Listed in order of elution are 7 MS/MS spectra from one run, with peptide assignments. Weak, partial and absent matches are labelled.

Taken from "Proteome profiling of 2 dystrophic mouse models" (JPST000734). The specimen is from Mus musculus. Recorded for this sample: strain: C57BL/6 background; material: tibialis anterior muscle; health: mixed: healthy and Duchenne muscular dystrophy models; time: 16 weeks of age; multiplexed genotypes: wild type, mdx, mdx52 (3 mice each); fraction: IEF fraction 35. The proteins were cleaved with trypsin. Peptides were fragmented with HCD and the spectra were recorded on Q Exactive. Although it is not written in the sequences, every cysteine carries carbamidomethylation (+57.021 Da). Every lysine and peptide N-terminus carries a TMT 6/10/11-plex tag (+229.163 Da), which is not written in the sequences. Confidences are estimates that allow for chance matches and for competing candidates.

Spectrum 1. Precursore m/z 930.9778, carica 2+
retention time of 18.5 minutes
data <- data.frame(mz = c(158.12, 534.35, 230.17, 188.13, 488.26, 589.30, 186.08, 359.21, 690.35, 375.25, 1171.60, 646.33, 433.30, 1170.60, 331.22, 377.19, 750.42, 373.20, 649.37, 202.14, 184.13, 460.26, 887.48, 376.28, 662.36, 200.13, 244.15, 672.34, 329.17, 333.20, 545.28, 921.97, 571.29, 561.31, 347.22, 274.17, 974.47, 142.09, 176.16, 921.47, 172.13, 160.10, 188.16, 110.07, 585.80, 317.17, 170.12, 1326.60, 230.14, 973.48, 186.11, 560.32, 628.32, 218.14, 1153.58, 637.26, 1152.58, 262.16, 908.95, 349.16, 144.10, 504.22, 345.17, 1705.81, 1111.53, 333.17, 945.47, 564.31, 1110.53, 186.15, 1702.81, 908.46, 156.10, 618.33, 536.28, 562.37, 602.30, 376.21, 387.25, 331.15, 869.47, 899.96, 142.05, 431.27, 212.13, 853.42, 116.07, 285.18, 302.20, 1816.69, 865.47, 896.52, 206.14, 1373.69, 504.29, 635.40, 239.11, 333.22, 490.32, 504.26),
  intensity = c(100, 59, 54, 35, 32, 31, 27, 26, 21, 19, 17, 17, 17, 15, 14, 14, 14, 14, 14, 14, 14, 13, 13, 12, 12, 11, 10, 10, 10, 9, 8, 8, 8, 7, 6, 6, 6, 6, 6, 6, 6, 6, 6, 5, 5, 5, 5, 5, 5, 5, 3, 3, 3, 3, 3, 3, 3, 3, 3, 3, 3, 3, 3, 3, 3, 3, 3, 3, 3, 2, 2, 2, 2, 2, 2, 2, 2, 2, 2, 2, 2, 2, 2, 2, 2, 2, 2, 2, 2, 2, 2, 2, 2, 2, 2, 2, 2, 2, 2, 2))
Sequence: EETTPGEHTDTGK via the M+1 peak [high]
Mods: only the fixed ones
Theoretical neutral mass: 1858.9314 Da
Share of listed intensity explained: 49%
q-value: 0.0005
Source protein: CapZ-interacting protein (Rcsd1, Q3UZA1)
Protein positions: 300-312
Organism: Mus musculus
Observed mass: 1859.941 Da (M+1 peak)
Marked peaks:
m/z 376.28: y1
m/z 433.30: y2
m/z 534.35: y3
m/z 649.37: y4
m/z 750.42: y5
m/z 887.48: y6
m/z 1170.60: y9
m/z 585.80: y9++
m/z 359.21: b1
m/z 488.26: b2
m/z 589.30: b3
m/z 690.35: b4
m/z 973.48: b7
m/z 1110.53: b8
m/z 1326.60: b10
m/z 869.47: y6-H2O
m/z 1152.58: y9-H2O
m/z 1153.58: y9-NH3
m/z 571.29: b3-H2O
m/z 672.34: b4-H2O
m/z 331.22: a1
m/z 460.26: a2
m/z 561.31: a3
m/z 662.36: a4
m/z 921.47: prec-H2O++
m/z 921.97: prec-NH3++
m/z 637.26: int. PGEHTD
m/z 110.07: H immonium
m/z 230.17: intact tag
m/z 974.47: b7 iso1
m/z 1111.53: b8 iso1
m/z 1171.60: y9 iso1

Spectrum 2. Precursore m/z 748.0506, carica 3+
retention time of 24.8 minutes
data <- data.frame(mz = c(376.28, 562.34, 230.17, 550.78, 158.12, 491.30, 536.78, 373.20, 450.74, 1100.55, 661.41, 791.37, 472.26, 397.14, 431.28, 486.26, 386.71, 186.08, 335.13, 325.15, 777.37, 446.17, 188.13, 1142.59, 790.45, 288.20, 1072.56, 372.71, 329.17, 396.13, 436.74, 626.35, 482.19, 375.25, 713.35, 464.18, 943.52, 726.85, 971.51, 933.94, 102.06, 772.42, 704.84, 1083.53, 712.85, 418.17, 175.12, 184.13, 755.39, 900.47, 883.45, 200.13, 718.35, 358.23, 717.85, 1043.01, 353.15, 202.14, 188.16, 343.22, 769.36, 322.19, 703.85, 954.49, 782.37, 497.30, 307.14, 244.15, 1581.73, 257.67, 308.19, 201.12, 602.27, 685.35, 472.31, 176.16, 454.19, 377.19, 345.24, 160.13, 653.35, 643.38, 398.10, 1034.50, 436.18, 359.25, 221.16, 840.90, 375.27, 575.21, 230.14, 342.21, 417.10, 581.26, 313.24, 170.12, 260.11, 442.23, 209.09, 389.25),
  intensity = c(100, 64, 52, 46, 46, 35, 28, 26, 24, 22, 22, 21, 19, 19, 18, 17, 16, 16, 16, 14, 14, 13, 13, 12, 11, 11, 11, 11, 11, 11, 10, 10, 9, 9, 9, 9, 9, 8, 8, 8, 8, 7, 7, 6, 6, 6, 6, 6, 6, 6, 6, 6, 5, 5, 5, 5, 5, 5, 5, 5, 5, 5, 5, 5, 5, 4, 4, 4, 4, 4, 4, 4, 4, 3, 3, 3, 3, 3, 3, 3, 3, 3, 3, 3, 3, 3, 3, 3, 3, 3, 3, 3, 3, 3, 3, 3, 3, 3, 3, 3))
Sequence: QREEQAEPD[Dehydrated]GTEVADK [medium] / QREEQAEPDGT[Dehydrated]EVADK [very low]
The doubt is over which residue is modified.
Observed mass: 2241.130 Da
Marked peaks (best match):
m/z 376.28: y1
m/z 491.30: y2
m/z 562.34: y3
m/z 661.41: y4
m/z 790.45: y5
m/z 1142.59: y9
m/z 358.23: b1
m/z 257.67: b2++
m/z 643.38: b3
m/z 322.19: b3++
m/z 386.71: b4++
m/z 900.47: b5
m/z 450.74: b5++
m/z 971.51: b6
m/z 486.26: b6++
m/z 1100.55: b7
m/z 550.78: b7++
m/z 726.85: b11++
m/z 1581.73: b12
m/z 791.37: b12++
m/z 840.90: b13++
m/z 933.94: b15++
m/z 359.25: y1-NH3
m/z 497.30: b2-NH3
m/z 626.35: b3-NH3
m/z 755.39: b4-NH3
m/z 883.45: b5-NH3
m/z 442.23: b5-NH3++
m/z 954.49: b6-NH3
m/z 1083.53: b7-NH3
m/z 717.85: b11-H2O++
m/z 782.37: b12-H2O++
m/z 943.52: a6
m/z 1072.56: a7
m/z 353.15: int. PD[Dehydrated]GT
m/z 482.19: int. PD[Dehydrated]GTE
m/z 581.26: int. PD[Dehydrated]GTEV
m/z 102.06: E immonium
m/z 230.17: intact tag
m/z 718.35: b11-H2O++ iso1

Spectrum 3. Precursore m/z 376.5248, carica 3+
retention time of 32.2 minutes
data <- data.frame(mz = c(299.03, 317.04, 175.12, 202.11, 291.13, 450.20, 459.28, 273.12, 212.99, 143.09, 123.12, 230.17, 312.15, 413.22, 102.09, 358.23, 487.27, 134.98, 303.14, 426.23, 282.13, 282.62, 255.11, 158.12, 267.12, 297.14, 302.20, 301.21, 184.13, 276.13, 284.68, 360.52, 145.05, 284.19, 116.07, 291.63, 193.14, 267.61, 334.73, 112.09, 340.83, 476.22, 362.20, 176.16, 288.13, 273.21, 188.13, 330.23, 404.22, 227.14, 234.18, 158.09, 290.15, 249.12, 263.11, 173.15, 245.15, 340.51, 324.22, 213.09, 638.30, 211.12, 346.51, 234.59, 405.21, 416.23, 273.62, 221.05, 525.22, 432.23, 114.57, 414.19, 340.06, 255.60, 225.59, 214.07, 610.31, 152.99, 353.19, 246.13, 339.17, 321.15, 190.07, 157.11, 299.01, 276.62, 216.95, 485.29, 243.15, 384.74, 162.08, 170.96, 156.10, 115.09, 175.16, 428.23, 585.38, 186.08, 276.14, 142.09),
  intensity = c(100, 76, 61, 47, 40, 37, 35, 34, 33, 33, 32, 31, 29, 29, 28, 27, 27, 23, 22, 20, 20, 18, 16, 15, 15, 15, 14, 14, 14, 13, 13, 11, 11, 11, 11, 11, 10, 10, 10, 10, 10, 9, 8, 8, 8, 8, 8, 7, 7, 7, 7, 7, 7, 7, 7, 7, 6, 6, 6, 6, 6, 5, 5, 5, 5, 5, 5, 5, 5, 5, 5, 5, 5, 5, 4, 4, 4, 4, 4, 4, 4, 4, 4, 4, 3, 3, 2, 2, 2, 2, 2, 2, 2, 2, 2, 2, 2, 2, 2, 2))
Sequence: AGEILSDR with a calcium ion in place of two protons (+37.947 Da) (unlocalised) [low]
Observed mass: 1126.553 Da
Marked peaks:
m/z 175.12: y1
m/z 290.15: y2
m/z 301.21: b1
m/z 358.23: b2
m/z 525.22: b3
m/z 638.30: b4
m/z 157.11: y1-H2O
m/z 158.09: y1-NH3
m/z 273.12: y2-NH3
m/z 273.21: a1
m/z 330.23: a2
m/z 610.31: a4
m/z 112.09: R-NH3 immonium
m/z 230.17: intact tag

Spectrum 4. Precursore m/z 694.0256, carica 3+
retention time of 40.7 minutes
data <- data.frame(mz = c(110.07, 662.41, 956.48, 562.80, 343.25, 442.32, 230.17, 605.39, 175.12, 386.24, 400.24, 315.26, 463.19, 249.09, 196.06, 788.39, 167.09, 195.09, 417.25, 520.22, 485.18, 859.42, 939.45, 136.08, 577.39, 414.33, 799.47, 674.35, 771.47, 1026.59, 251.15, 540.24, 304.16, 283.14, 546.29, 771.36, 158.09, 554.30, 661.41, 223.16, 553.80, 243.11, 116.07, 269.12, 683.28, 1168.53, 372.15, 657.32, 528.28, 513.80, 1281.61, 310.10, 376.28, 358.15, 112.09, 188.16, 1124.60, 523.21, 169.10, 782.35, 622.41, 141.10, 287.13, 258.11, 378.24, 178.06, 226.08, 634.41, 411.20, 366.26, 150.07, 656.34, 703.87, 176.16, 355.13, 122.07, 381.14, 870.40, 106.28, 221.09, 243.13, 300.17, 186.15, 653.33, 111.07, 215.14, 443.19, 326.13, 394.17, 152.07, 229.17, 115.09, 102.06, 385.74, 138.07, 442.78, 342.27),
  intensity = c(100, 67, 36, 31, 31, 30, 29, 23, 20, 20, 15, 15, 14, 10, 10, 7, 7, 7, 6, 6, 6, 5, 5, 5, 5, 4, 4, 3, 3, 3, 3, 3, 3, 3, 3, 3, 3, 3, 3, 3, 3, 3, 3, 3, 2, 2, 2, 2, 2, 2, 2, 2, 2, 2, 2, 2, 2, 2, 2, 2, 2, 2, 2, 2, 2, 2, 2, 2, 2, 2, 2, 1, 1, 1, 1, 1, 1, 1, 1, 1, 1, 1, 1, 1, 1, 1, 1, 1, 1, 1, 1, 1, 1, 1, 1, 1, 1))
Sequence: IVYGHLD[Dehydrated]DPANQEIER [low] / IVYGHLDD[Dehydrated]PANQEIER [low]
The doubt is over which residue is modified.
Source protein: Aconitate hydratase, mitochondrial (Aco2, Q99KI0)
Protein positions: 69-84
Organism: Mus musculus
Observed mass: 2079.055 Da
Marked peaks (best match):
m/z 175.12: y1
m/z 304.16: y2
m/z 417.25: y3
m/z 546.29: y4
m/z 674.35: y5
m/z 788.39: y6
m/z 859.42: y7
m/z 956.48: y8
m/z 1168.53: y10
m/z 1281.61: y11
m/z 343.25: b1
m/z 442.32: b2
m/z 605.39: b3
m/z 662.41: b4
m/z 799.47: b5
m/z 400.24: b5++
m/z 1124.60: b8
m/z 562.80: b8++
m/z 703.87: b11++
m/z 158.09: y1-NH3
m/z 287.13: y2-NH3
m/z 528.28: y4-H2O
m/z 656.34: y5-H2O
m/z 657.32: y5-NH3
m/z 771.36: y6-NH3
m/z 939.45: y8-NH3
m/z 553.80: b8-H2O++
m/z 315.26: a1
m/z 414.33: a2
m/z 577.39: a3
m/z 634.41: a4
m/z 771.47: a5
m/z 141.10: int. PA-CO
m/z 167.09: int. GH-CO
m/z 169.10: int. PA
m/z 195.09: int. GH
m/z 215.14: int. EI-CO
m/z 221.09: int. YG
m/z 223.16: int. HL-CO
m/z 243.11: int. NQ
m/z 243.13: int. EI
m/z 251.15: int. HL
m/z 258.11: int. QE
m/z 283.14: int. PAN
m/z 310.10: int. D[Dehydrated]DP
m/z 326.13: int. LD[Dehydrated]D
m/z 358.15: int. YGH
m/z 372.15: int. NQE
m/z 381.14: int. D[Dehydrated]DPA
m/z 411.20: int. PANQ
m/z 443.19: int. ANQE
m/z 463.19: int. HLD[Dehydrated]D
m/z 540.24: int. PANQE
m/z 653.33: int. PANQEI
m/z 102.06: E immonium
m/z 110.07: H immonium
m/z 112.09: R-NH3 immonium
m/z 136.08: Y immonium
m/z 230.17: intact tag
m/z 554.30: b8-H2O++ iso1

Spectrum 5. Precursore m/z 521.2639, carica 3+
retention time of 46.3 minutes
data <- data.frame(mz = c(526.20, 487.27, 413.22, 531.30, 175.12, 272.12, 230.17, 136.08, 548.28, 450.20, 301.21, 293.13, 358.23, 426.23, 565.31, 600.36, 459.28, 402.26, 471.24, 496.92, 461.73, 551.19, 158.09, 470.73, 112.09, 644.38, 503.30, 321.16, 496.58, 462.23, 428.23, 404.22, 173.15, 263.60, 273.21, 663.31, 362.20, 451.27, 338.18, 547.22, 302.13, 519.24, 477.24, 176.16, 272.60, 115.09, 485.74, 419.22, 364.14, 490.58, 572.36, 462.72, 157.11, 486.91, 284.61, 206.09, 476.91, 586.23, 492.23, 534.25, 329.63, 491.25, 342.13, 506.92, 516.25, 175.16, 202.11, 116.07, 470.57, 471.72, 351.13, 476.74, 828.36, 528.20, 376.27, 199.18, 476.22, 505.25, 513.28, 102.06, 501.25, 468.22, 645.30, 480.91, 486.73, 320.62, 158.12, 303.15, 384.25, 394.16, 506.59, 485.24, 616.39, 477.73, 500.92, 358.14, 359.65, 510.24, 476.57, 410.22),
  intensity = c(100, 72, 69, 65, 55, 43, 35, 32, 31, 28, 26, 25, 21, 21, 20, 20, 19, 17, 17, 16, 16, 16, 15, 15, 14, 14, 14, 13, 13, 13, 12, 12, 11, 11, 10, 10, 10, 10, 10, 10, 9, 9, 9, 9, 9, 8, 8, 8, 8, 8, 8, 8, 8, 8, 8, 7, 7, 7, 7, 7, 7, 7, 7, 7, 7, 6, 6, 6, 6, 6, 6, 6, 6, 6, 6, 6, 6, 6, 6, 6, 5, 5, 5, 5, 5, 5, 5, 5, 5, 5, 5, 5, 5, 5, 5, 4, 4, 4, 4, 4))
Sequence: ATEILSDNIYR with a calcium ion in place of two protons (+37.947 Da); the site is not settled [fairly high]
Source protein: Nebulin (Neb, A0A571BF58)
Protein positions: 3648-3658
Organism: Mus musculus
Observed mass: 1560.770 Da
Marked peaks:
m/z 175.12: y1
m/z 338.18: y2
m/z 451.27: y3
m/z 565.31: y4
m/z 359.65: y5++
m/z 516.25: y8++
m/z 301.21: b1
m/z 402.26: b2
m/z 531.30: b3
m/z 644.38: b4
m/z 157.11: y1-H2O
m/z 158.09: y1-NH3
m/z 321.16: y2-NH3
m/z 548.28: y4-NH3
m/z 351.13: y5-NH3++
m/z 394.16: y6-H2O++
m/z 384.25: b2-H2O
m/z 513.28: b3-H2O
m/z 273.21: a1
m/z 503.30: a3
m/z 616.39: a4
m/z 102.06: E immonium
m/z 112.09: R-NH3 immonium
m/z 136.08: Y immonium
m/z 230.17: intact tag

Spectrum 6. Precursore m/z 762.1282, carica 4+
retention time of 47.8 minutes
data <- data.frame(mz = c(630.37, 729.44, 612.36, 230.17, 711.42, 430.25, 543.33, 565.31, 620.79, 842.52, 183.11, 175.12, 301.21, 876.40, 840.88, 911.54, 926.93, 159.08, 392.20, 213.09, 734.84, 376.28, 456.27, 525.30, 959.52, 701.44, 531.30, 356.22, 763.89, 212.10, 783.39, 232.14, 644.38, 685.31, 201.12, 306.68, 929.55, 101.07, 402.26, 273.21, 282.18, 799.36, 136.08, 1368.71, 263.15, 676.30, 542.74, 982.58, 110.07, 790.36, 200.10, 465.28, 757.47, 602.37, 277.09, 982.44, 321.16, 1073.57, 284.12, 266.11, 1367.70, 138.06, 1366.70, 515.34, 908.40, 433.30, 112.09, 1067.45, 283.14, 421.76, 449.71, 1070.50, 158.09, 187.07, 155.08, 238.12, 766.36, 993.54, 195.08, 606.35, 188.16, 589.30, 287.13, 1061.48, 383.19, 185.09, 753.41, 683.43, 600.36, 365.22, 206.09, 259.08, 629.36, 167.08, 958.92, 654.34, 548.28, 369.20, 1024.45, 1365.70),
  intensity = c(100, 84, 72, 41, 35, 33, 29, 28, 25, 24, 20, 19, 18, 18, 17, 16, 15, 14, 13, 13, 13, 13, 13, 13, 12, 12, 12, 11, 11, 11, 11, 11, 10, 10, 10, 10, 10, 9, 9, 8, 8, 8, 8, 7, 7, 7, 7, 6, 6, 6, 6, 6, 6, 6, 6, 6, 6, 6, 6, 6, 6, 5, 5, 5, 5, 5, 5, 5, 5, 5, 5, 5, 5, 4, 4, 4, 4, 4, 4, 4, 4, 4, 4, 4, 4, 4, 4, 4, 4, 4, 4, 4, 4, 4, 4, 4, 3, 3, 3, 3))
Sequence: AELSVLSAQTAM[Oxidation]EVEGVGEDEEHRGR via the M+1 peak [high]
Mods: oxidation on M12
Theoretical neutral mass: 3043.4719 Da
Share of listed intensity explained: 71%
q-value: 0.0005
Source protein: Striated muscle-specific serine/threonine-protein kinase (Speg, Q62407)
Protein positions: 1575-1600
Organism: Mus musculus
Observed mass: 3044.484 Da (M+1 peak)
Marked peaks:
m/z 175.12: y1
m/z 232.14: y2
m/z 525.30: y4
m/z 263.15: y4++
m/z 654.34: y5
m/z 783.39: y6
m/z 392.20: y6++
m/z 449.71: y7++
m/z 542.74: y9++
m/z 620.79: y11++
m/z 685.31: y12++
m/z 734.84: y13++
m/z 799.36: y14++
m/z 908.40: y16++
m/z 958.92: y17++
m/z 301.21: b1
m/z 430.25: b2
m/z 543.33: b3
m/z 630.37: b4
m/z 729.44: b5
m/z 842.52: b6
m/z 929.55: b7
m/z 158.09: y1-NH3
m/z 766.36: y6-NH3
m/z 383.19: y6-H2O++
m/z 1067.45: y9-NH3
m/z 676.30: y12-H2O++
m/z 790.36: y14-H2O++
m/z 876.40: y16-CH4SO++
m/z 926.93: y17-CH4SO++
m/z 612.36: b4-H2O
m/z 711.42: b5-H2O
m/z 911.54: b7-H2O
m/z 982.58: b8-H2O
m/z 273.21: a1
m/z 402.26: a2
m/z 515.34: a3
m/z 602.37: a4
m/z 701.44: a5
m/z 159.08: int. SA
m/z 183.11: int. LS-H2O
m/z 187.07: int. EG
m/z 200.10: int. AQ
m/z 201.12: int. LS
m/z 259.08: int. M[Oxidation]E-H2O
m/z 277.09: int. M[Oxidation]E
m/z 287.13: int. SAQ
m/z 101.07: Q immonium
m/z 110.07: H immonium
m/z 112.09: R-NH3 immonium
m/z 230.17: intact tag

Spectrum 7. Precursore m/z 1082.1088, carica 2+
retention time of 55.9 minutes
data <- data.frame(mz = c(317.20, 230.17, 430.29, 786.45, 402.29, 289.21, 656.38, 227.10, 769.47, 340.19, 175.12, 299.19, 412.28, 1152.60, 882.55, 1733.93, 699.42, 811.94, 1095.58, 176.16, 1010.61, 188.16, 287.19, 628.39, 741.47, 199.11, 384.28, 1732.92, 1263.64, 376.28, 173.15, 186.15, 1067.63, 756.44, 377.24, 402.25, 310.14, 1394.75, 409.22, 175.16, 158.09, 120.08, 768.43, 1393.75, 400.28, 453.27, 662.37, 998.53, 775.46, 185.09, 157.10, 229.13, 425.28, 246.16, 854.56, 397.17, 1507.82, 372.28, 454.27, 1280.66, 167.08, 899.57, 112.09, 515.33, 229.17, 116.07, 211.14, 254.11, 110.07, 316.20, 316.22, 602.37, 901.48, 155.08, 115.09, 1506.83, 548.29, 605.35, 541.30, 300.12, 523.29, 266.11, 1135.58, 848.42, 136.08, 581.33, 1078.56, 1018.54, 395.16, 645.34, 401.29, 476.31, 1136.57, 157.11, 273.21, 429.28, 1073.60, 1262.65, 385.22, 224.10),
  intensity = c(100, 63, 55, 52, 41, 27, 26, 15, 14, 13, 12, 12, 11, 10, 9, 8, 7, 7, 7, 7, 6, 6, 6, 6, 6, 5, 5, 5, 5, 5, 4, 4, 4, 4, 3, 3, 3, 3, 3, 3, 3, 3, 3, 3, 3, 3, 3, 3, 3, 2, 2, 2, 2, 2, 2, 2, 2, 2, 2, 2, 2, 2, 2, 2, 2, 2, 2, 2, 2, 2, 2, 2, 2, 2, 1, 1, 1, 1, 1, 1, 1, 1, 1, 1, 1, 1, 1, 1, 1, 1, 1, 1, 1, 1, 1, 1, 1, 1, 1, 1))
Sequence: SIPELLQGPPDSPSLGVAR via the M+1 peak [high]
Mods: only the fixed ones
Theoretical neutral mass: 2161.1946 Da
Share of listed intensity explained: 83%
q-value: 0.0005
Source protein: Obscurin (Obscn, A2AAJ9)
Protein positions: 7710-7728
Organism: Mus musculus
Observed mass: 2162.203 Da (M+1 peak)
Marked peaks:
m/z 175.12: y1
m/z 246.16: y2
m/z 402.25: y4
m/z 515.33: y5
m/z 602.37: y6
m/z 699.42: y7
m/z 786.45: y8
m/z 901.48: y9
m/z 998.53: y10
m/z 1095.58: y11
m/z 548.29: y11++
m/z 1152.60: y12
m/z 1280.66: y13
m/z 1393.75: y14
m/z 1506.83: y15
m/z 1732.92: y17
m/z 317.20: b1
m/z 430.29: b2
m/z 656.38: b4
m/z 769.47: b5
m/z 882.55: b6
m/z 1010.61: b7
m/z 1067.63: b8
m/z 157.11: y1-H2O
m/z 158.09: y1-NH3
m/z 229.13: y2-NH3
m/z 385.22: y4-NH3
m/z 768.43: y8-H2O
m/z 1078.56: y11-NH3
m/z 1135.58: y12-NH3
m/z 1262.65: y13-H2O
m/z 1263.64: y13-NH3
m/z 412.28: b2-H2O
m/z 289.21: a1
m/z 402.29: a2
m/z 628.39: a4
m/z 741.47: a5
m/z 854.56: a6
m/z 155.08: int. GP
m/z 157.10: int. GV
m/z 167.08: int. SP-H2O
m/z 185.09: int. SP
m/z 199.11: int. PE-CO
m/z 211.14: int. IP
m/z 227.10: int. PE
m/z 300.12: int. PDS
m/z 310.14: int. PPD
m/z 340.19: int. IPE
m/z 397.17: int. PPDS
m/z 453.27: int. IPEL
m/z 454.27: int. PSLGV
m/z 581.33: int. PELLQ
m/z 112.09: R-NH3 immonium
m/z 230.17: intact tag
m/z 1394.75: y14 iso1
m/z 1507.82: y15 iso1
m/z 1733.93: y17 iso1